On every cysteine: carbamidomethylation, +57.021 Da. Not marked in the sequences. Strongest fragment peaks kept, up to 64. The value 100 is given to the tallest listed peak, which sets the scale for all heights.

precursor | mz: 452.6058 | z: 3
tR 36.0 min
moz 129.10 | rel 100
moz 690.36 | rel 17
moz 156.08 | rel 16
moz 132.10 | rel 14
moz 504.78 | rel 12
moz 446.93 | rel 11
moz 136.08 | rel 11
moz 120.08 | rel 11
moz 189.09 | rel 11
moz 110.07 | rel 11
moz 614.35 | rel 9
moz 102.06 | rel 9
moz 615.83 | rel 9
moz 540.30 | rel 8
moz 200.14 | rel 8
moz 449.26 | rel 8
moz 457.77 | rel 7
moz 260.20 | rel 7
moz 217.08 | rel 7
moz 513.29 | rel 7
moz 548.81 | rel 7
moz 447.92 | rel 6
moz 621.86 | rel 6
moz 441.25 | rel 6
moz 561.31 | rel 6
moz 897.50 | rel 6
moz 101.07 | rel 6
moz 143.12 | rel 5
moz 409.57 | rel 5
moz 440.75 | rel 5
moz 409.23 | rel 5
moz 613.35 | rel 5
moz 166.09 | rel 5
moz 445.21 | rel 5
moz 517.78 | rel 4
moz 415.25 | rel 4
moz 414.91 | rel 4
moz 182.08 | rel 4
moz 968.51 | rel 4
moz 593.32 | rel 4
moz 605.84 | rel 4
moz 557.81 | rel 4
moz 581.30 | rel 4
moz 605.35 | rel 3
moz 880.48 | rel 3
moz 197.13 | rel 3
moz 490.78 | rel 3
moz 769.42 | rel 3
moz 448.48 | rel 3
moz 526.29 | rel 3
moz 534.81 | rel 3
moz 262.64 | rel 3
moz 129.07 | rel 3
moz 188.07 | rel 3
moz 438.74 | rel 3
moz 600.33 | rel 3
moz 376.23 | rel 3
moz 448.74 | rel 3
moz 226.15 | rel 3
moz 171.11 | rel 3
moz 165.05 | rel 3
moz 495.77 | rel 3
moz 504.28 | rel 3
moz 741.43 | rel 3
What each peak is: 132.10 (y1), 260.20 (y2), 614.35 (y10^2+), 449.26 (b7^2+), 513.29 (b8^2+), 548.81 (b9^2+), 605.35 (y10-H2O^2+), 605.84 (y10-NH3^2+), 120.08 (b2-H2O^2+), 376.23 (b6-NH3^2+), 880.48 (b7-NH3), 440.75 (b7-NH3^2+), 504.28 (b8-H2O^2+), 504.78 (b8-NH3^2+), 540.30 (b9-NH3^2+), 446.93 (precursor-NH3^3+), 101.07 (Q immonium), 102.06 (E immonium)
Interpretation: KQRLLEEQAKL
ID confidence: 0.99
Modified residues: none
Bonds covered: 5 of 10
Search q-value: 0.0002
From protein: Citron Rho-interacting kinase (CIT, O14578)
Measured neutral mass: 1354.796 Da

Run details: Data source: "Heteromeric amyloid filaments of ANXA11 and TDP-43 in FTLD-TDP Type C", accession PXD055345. The material is from Homo sapiens. Recorded for this sample: material: prefrontal cortex, sarkosyl-insoluble filament extract; clinical group: FTLD-TDP type C; extract: sarkosyl-insoluble, chymotrypsin digest; fraction: 2. The proteins had been digested by chymotrypsin. Note that the data were acquired on Q Exactive Plus with HCD fragmentation.